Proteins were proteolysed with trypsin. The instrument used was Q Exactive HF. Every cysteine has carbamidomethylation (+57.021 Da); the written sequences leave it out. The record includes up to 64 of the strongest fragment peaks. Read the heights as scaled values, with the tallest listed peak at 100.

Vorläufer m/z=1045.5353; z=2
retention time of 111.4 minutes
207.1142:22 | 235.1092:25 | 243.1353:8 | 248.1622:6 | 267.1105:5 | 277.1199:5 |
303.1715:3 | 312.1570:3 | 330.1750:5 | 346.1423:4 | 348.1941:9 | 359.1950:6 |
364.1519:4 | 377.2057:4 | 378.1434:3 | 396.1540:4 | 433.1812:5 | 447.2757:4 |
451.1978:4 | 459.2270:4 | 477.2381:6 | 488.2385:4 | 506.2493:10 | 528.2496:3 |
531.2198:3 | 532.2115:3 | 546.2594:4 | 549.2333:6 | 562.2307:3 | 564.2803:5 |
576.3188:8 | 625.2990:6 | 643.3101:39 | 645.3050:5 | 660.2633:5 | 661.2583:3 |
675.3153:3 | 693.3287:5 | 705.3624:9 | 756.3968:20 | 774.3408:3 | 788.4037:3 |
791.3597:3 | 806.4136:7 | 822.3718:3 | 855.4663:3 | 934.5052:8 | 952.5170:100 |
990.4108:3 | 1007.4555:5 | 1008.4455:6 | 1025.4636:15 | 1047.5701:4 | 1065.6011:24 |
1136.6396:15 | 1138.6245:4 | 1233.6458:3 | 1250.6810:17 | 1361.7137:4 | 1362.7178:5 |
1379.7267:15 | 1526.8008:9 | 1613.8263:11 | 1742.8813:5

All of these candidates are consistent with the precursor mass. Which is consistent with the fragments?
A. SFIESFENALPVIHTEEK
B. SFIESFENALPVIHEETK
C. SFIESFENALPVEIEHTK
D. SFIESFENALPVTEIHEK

Candidate B. Matched ions (b and y): 16 for A, 18 for B, 15 for C and 14 for D.

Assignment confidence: 99%
What each peak is: 207.1142 -> a2, 235.1092 -> b2, 243.1353 -> internal-IE, 248.1622 -> y2, 267.1105 -> internal-HE, 277.1199 -> internal-FE, 346.1423 -> internal-ESF-18, 348.1941 -> b3, 359.1950 -> y3-18, 364.1519 -> internal-ESF, 377.2057 -> y3, 378.1434 -> internal-HEE-18, 396.1540 -> internal-HEE, 447.2757 -> internal-PVIH, 459.2270 -> b4-18, 477.2381 -> b4, 488.2385 -> y4-18, 506.2493 -> y4, 546.2594 -> b5-18, 576.3188 -> internal-PVIHE, 625.2990 -> y5-18, 643.3101 -> y5, 693.3287 -> b6-18, 705.3624 -> internal-PVIHEE, 756.3968 -> y6, 822.3718 -> b7-18, 855.4663 -> y7, 934.5052 -> y8-18, 952.5170 -> y8, 1007.4555 -> b9-18, 1008.4455 -> b9-17, 1025.4636 -> b9, 1065.6011 -> y9, 1136.6396 -> y10, 1233.6458 -> y11-17, 1250.6810 -> y11, 1361.7137 -> y12-18, 1362.7178 -> y12-18 iso1, 1379.7267 -> y12, 1526.8008 -> y13, 1613.8263 -> y14, 1742.8813 -> y15